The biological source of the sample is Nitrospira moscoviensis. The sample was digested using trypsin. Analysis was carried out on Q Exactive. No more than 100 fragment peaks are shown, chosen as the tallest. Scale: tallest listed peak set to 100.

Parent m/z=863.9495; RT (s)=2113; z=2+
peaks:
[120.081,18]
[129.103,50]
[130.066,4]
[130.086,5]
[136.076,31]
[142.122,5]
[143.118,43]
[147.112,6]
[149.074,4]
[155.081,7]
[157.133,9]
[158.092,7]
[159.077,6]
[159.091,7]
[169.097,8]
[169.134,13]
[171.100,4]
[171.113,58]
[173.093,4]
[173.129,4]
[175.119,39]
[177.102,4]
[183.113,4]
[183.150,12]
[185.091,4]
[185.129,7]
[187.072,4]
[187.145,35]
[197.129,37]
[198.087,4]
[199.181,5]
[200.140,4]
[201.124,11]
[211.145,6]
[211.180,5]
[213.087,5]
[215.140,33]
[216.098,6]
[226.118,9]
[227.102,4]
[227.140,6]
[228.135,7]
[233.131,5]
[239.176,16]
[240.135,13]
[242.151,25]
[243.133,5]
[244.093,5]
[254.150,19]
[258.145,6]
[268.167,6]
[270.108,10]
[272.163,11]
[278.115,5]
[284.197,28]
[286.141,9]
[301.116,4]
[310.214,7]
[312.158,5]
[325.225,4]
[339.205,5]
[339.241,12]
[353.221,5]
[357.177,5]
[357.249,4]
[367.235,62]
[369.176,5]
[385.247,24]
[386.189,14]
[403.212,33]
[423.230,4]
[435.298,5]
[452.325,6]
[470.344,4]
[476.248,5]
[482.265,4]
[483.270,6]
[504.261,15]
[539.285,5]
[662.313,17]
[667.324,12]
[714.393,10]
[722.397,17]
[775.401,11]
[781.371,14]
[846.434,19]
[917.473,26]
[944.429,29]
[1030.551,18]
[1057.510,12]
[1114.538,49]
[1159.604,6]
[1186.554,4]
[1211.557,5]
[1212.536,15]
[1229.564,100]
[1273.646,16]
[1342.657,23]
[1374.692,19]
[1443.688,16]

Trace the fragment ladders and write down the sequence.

Precursor record: m/z 863.9495 | charge 2+ | neutral mass 1725.884 Da.

Series: y; read from: C-terminus; start: water plus a proton (19.018):
y1 175.119: +156.101 = R
y3 403.212: +228.093 = possibly D + L/I, or E + V, or M + P, or N + N
y4 504.261: +101.049 = T
y5 667.324: +163.063 = Y
y6 781.371: +114.047 = N
y7 944.429: +163.058 = Y
y8 1057.510: +113.081 = L/I
y9 1114.538: +57.028 = G
y10 1229.564: +115.026 = a mass that would fit D
y11 1342.657: +113.093 = L/I
y12 1443.688: +101.031 = T
Final y -> MH+: 283.20 = residues left unassigned

b ions, from the N-terminus, starting at a proton (1.007):
b2 171.113: +170.106 = possibly A + V, or G + L/I
b3 284.197: +113.084 = L/I
b4 385.247: +101.050 = T

Result: <170.106>LTL<115.026>GLYNYT<228.093>R, incomplete where a mass is shown. L is written for L/I.

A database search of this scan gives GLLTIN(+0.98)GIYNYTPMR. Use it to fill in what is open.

170.106: GL, 170.106 by calculation
115.026: N(+0.98), 115.027 by calculation
228.093: PM, 228.093 by calculation
Calculated mass 1725.876 Da; observed 1725.884 Da.

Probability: 0.99
Peak labels: 175.12 [y1], 403.21 [y3], 504.26 [y4], 667.32 [y5], 781.37 [y6], 944.43 [y7], 1057.51 [y8], 1114.54 [y9], 1229.56 [y10], 1342.66 [y11], 1443.69 [y12], 171.11 [b2], 284.20 [b3], 385.25 [b4], 158.09 [y1-17], 386.19 [y3-17], 1211.56 [y10-18], 1212.54 [y10-17], 367.24 [b4-18], 143.12 [a2], 357.25 [a4], 187.15 [internal-LT-28], 197.13 [internal-LT-18], 215.14 [internal-LT], 278.12 [internal-YN], 286.14 [internal-IN(+0.98)G], 136.08 [Y immonium]